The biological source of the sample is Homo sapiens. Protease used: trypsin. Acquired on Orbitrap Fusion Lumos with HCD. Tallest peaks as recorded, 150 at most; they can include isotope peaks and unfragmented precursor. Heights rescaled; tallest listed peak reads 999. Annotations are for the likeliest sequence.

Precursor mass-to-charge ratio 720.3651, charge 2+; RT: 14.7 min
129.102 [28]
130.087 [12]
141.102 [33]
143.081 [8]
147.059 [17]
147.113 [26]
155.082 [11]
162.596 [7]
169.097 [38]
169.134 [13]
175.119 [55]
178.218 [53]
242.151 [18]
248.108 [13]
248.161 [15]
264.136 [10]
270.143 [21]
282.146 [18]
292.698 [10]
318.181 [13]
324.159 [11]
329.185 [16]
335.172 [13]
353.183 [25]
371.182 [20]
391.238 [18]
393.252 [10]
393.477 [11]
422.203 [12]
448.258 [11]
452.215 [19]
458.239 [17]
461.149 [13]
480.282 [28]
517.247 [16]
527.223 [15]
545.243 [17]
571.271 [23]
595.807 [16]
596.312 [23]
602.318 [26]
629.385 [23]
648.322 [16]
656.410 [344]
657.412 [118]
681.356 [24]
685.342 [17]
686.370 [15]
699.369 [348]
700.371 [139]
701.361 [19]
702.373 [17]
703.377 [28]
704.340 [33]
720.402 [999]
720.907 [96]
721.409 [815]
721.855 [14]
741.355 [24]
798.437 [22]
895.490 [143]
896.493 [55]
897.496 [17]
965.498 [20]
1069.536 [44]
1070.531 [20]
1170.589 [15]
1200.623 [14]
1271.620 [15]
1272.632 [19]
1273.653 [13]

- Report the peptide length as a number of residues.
  The peptide has 13 residues.

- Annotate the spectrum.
  147.113 → y1+ +K
248.161 → y2+ +T
602.318 → y5+ +PEQ
699.369 → y6+ +P
798.437 → y7+ +V
895.490 → y8+ +P
1069.536 → y9+ +C[+71.0371]
1170.589 → y10+ +T
1271.620 → y11+ +T
169.097 → b2+ +AP
270.143 → b3+ +T
545.243 → b5+ +TC[+71.0371]
741.355 → b7+ +PV
129.102 → y1-H2O+
130.087 → y1-NH3+
681.356 → y6-H2O+
353.183 → b4-H2O+
527.223 → b5-H2O+
141.102 → a2+
242.151 → a3+
517.247 → a5+
452.215 → internal-PPEQ
700.371 → y6+ iso1
896.493 → y8+ iso1
897.496 → y8+ iso2
1070.531 → y9+ iso1
1272.632 → y11+ iso1

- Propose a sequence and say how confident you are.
  APTTC[+71.0371]PVPPEQTK (prob. 90%)

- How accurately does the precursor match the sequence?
  The calculated m/z equals 720.3636; accordingly, the error equals +2.1 ppm.

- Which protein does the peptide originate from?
  Serine/threonine-protein kinase MRCK alpha (CDC42BPA, Q5VT25), residues 1058 to 1070.

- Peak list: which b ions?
  b2, b3, b5 and b7.